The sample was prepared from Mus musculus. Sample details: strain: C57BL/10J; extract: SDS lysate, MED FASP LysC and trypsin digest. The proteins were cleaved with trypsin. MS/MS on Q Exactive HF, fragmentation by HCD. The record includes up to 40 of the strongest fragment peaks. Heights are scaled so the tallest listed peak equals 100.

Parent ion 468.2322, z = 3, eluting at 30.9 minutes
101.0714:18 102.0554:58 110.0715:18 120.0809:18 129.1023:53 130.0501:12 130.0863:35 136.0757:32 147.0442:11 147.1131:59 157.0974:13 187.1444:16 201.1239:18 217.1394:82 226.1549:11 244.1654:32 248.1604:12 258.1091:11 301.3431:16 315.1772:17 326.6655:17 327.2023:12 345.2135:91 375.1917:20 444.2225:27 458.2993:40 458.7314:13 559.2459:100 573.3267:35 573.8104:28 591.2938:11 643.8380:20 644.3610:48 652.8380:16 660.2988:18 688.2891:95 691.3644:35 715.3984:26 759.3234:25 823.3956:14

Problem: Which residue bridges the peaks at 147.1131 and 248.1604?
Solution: The residue mass of threonine (T) is 101.0477, which matches the gap of 101.0473.

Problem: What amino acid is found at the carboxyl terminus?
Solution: It is lysine (K).

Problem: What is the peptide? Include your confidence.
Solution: RSAEDEAADLPTK - 99%

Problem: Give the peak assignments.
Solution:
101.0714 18 unknown
102.0554 58 imm. E
110.0715 18 unknown
120.0809 18 unknown
129.1023 53 y1-H2O
130.0501 12 unknown
130.0863 35 y1-NH3
136.0757 32 unknown
147.0442 11 unknown
147.1131 59 y1
157.0974 13 unknown
187.1444 16 unknown
201.1239 18 unknown
217.1394 82 unknown
226.1549 11 unknown
244.1654 32 unknown
248.1604 12 y2
258.1091 11 internal-AAD
301.3431 16 unknown
315.1772 17 b3
326.6655 17 unknown
327.2023 12 y3-H2O
345.2135 91 y3
375.1917 20 unknown
444.2225 27 b4
458.2993 40 y4
458.7314 13 unknown
559.2459 100 b5
573.3267 35 y5
573.8104 28 unknown
591.2938 11 unknown
643.8380 20 unknown
644.3610 48 y6
652.8380 16 unknown
660.2988 18 a6
688.2891 95 b6
691.3644 35 unknown
715.3984 26 y7
759.3234 25 b7
823.3956 14 unknown

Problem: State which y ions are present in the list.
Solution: y1, y2, y3, y4, y5, y6 and y7.

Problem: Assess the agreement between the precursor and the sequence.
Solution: Error +0.8 ppm vs. calculated m/z 468.2318.